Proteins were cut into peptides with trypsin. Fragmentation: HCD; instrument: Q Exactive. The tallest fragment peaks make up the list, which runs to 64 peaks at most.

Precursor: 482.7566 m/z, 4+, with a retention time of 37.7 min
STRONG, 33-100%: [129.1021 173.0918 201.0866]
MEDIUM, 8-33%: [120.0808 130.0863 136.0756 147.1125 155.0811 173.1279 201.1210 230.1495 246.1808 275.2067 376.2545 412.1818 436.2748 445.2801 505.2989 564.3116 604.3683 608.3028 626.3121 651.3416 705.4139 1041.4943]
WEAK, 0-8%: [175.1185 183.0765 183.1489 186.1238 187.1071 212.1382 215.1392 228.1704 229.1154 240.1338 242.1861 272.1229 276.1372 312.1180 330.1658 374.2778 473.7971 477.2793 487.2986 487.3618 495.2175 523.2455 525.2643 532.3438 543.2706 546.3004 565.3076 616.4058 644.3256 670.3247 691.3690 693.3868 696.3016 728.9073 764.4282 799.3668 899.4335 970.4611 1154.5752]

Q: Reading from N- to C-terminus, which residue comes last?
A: Lysine, i.e. K.

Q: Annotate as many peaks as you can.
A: 129.1021 is y1-H2O, 130.0863 is y1-NH3, 147.1125 is y1, 173.0918 is a2, 183.0765 is b2-H2O, 201.0866 is b2, 228.1704 is y2-H2O, 246.1808 is y2, 272.1229 is b3, 374.2778 is y3, 487.3618 is y4, 616.4058 is y5, 693.3868 is y12++, 728.9073 is y13++, 764.4282 is y14++

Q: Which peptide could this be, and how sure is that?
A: AEAEAANARADELELKVK (prob. 0.99)
Probable second peptide in the scan: EGKDLTVTVETKK, charge 3, m/z 483.27; its peaks: 275.2067 is y2, 376.2545 is y3, 505.2989 is y4, 604.3683 is y5, 644.3256 is b6, 705.4139 is y6